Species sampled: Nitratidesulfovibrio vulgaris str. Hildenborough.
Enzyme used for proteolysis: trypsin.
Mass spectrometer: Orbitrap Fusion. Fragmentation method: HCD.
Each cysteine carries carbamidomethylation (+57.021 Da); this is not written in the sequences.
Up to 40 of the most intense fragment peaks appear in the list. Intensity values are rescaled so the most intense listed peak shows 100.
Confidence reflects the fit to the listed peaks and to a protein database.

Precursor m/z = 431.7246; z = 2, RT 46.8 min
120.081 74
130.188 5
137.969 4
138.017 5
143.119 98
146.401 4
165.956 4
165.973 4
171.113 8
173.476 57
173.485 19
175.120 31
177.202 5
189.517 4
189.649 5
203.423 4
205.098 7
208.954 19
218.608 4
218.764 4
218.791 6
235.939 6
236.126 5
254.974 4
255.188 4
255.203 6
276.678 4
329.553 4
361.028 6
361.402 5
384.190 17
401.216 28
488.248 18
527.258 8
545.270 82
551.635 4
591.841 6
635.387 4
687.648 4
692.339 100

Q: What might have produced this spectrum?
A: GIFGSPER
Match confidence: confident
Other candidates: none close

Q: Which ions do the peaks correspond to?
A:
ion	m/z
immonium F	120.081
a2	143.119
b2	171.113
y1	175.120
internal-FG	205.098
y3-NH3	384.190
y3	401.216
y4	488.248
y5-H2O	527.258
y5	545.270
y6	692.339

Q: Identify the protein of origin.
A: Acetyl-coenzyme A synthetase (acsA, Q726Y7), residues 486 to 493.